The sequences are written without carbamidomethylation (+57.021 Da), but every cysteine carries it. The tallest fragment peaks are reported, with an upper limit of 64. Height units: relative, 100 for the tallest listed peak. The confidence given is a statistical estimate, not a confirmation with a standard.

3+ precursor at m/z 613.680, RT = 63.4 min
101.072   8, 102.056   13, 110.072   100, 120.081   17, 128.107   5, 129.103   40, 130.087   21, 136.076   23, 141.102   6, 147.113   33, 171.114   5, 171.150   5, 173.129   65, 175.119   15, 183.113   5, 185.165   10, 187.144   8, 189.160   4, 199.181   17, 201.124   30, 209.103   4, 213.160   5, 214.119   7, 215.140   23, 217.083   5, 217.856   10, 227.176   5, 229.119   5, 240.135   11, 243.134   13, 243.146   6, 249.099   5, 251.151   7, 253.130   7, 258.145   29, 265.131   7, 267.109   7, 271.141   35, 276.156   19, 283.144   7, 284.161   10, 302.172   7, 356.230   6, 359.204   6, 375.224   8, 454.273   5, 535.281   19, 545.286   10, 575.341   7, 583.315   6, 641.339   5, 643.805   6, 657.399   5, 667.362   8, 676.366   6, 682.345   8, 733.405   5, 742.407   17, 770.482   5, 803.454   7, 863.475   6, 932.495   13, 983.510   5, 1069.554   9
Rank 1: IK(+114.04)TSLLHEEVSLVEK, near certain, 99%
Mods: a diglycine remnant of ubiquitin on K2; Formula: C81H139N21O27; Bonds covered: 12 of 14; Protein match: TATA box-binding protein-associated factor RNA polymerase I subunit B (TAF1B, Q53T94); Residues: 552-566
What each peak is: immonium E at 102.056; immonium H at 110.072; y1-H2O at 129.103; y1-NH3 at 130.087; y1 at 147.113; internal LV-CO at 185.165; internal LL-CO at 199.181; internal LV at 213.160; internal LL at 227.176; internal EV at 229.119; internal HE-H2O at 249.099; internal LH at 251.151; y2-H2O at 258.145; internal HE at 267.109; y2 at 276.156; internal TSL-H2O at 284.161; internal TSL at 302.172; b2 at 356.230; y3 at 375.224; b7(2+) at 454.273; y9(2+) at 535.281; y5 at 575.341; b9(2+) at 583.315; b5 at 657.399; b11-H2O(2+) at 667.362; b11(2+) at 676.366; y13-H2O(2+) at 733.405; y13(2+) at 742.407; b6 at 770.482; y7 at 803.454; y14(2+) at 863.475; y8 at 932.495; y9 at 1069.554
Likely also present: TVVTEHALHQHTISTLHWSPR, 4+, precursor 613.32. Ions: y1 at 175.119; b2 at 201.124; y3 at 359.204; y4 at 545.286; y5 at 682.345; y8 at 983.510

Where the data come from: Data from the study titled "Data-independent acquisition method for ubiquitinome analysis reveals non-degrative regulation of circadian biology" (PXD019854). Organism(s): Homo sapiens. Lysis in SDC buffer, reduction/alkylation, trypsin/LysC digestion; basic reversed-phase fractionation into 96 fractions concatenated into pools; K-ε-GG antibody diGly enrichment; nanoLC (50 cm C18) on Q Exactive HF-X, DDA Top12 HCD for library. Recorded for this sample: strain: U2OS; material: cells; treatment: MG132 (proteasome inhibitor); dose: 10 µM; time: 4 h; medium: DMEM with 10% fetal bovine serum; extract: diGly (K-ε-GG) antibody enrichment; fraction: pool P2. The digesting enzyme was trypsin. Fragmented by HCD.